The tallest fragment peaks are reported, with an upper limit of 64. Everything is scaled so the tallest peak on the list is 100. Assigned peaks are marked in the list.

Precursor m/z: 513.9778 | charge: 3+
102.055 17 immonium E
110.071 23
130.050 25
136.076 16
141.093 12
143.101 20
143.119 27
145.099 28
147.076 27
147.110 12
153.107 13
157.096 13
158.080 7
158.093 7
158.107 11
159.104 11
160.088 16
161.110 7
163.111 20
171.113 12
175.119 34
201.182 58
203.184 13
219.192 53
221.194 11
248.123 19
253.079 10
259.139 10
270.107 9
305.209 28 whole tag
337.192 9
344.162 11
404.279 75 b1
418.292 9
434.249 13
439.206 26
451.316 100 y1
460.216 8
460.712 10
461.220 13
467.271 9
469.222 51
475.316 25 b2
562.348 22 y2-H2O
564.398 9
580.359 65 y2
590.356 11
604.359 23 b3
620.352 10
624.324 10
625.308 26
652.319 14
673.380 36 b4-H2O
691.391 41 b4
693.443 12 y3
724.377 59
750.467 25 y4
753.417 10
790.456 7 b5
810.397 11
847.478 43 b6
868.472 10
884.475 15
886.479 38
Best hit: [iTRAQ8plex]-VAESVGIEK[iTRAQ8plex]
How sure: high, 99%
Molecular formula: C54[13C]14H118N16[15N]2O21
Calculated monoisotopic mass: 1538.9129 Da
Error: -0.9 ppm
Cleavages seen: 8 of 8
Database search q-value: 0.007
Protein match: Putative phosphatidylinositol-binding clathrin assembly protein LAP isoform X13 (C7M84_021273, A0A3R7LRJ0)
Residues: 254-262
Residues whose order the peaks leave open: none

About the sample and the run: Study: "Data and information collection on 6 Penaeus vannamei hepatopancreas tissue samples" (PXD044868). Derived from Penaeus vannamei. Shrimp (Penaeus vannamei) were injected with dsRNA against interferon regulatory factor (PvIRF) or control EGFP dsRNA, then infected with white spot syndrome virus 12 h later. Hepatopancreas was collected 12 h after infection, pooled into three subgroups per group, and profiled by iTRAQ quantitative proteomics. The sample: material: hepatopancreas; treatment: white spot syndrome virus infection; time: 12 h post infection. Digestion was done with trypsin. Spectrometer: Q Exactive HF.